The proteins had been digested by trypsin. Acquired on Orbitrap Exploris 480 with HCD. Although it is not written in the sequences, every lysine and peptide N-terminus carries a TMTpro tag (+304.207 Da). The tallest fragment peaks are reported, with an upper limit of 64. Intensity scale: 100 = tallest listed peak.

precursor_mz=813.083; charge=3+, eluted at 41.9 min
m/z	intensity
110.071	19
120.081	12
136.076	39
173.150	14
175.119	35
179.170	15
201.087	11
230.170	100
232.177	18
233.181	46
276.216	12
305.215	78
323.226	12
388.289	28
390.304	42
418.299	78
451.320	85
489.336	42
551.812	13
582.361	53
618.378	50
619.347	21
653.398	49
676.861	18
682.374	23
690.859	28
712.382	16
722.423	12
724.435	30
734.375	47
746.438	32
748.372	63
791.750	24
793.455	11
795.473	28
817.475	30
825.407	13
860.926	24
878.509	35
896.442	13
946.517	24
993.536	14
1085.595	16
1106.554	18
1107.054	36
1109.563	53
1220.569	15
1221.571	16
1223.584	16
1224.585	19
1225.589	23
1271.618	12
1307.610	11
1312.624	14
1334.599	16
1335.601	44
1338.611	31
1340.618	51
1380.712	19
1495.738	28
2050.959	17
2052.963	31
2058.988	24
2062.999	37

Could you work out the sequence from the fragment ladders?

The precursor, m/z 813.083 with charge state 3+, has neutral mass 2436.227 Da.

Series: y; read from: C-terminus; start: water plus a proton (19.018):
y1 451.320: +432.302 = K(+304.21)
y2 582.361: +131.041 = M
y3 653.398: +71.037 = A
y4 724.435: +71.037 = A
y5 795.473: +71.038 = A
Last y -> MH+ (whole peptide): 1641.76 = an unresolved gap

b ladder from the N-terminus, baseline proton = 1.007:
b1 418.299: +417.292 = L/I with the terminal +304.21
b2 489.336: +71.037 = A
b3 618.378: +129.042 = E
b4 746.438: +128.060 = Q
b5 817.475: +71.037 = A
b6 946.517: +129.042 = E
b? 1380.712: +434.195 = an unresolved gap
b? 1495.738: +115.026 = D

The complement of y 795.473 lies 147.03 from b 1495.738: M(+15.99)

Combined: LAEQAE[434.195 Da]DM(ox)AAAMK. These steps give only the mass of each gap. L = Leu or Ile.

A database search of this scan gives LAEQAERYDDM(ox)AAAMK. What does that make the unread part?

Gap 434.195 -> RYD (434.191)
Peptide mass: 2436.227 Da (calculated).

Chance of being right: 99%
Assignments: 136.076 immonium Y, 201.087 internal-AE, 305.215 whole tag, 390.304 a1, 418.299 b1, 451.320 y1, 489.336 b2, 551.812 b7++, 582.361 y2, 618.378 b3, 653.398 y3, 690.859 b9++, 724.435 y4, 746.438 b4, 748.372 b10++, 791.750 precursor-CH4SO+++, 795.473 y5, 817.475 b5, 878.509 y6-CH4SO, 946.517 b6, 993.536 y7-CH4SO, 1085.595 b7-NH3, 1380.712 b9, 1495.738 b10